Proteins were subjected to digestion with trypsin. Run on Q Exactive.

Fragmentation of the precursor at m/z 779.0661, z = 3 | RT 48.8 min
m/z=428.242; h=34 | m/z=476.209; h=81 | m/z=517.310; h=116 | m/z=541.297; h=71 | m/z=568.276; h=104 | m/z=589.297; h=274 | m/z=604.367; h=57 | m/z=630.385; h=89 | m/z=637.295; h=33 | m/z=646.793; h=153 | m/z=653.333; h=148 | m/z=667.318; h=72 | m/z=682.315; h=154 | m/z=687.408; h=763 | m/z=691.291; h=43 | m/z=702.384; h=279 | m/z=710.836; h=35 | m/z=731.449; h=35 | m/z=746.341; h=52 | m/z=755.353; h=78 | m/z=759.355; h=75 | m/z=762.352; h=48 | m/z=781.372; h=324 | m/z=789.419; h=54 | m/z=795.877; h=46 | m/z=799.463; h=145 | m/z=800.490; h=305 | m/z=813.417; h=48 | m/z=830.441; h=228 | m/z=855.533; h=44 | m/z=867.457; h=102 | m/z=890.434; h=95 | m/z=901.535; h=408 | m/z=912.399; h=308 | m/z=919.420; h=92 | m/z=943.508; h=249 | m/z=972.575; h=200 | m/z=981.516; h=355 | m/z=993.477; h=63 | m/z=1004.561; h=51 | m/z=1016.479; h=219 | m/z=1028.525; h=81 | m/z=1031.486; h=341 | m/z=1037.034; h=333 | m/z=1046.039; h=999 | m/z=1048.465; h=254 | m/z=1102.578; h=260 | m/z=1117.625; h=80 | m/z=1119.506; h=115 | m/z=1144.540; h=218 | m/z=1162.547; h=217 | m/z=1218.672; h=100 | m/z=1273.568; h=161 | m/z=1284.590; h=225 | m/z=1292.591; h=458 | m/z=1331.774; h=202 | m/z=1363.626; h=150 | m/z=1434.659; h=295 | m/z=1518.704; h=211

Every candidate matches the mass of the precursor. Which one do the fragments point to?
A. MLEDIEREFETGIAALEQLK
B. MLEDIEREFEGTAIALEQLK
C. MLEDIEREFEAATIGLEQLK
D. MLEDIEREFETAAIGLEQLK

Option: C; peptide: MLEDIEREFEAATIGLEQLK. b and y ions matched to peaks: 8 for A, 8 for B, 15 for C and 10 for D.

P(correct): 0.99
Ions assigned: y5 at 630.385; b10++ at 646.793; b11++ at 682.315; y6 at 687.408; b13-H2O++ at 759.355; y7 at 800.490; y15++ at 867.457; y8 at 901.535; y9 at 972.575; y17++ at 981.516; b8 at 1016.479; y18-H2O++ at 1037.034; y18++ at 1046.039; y19++ at 1102.578; b10 at 1292.591; b11 at 1363.626; b12 at 1434.659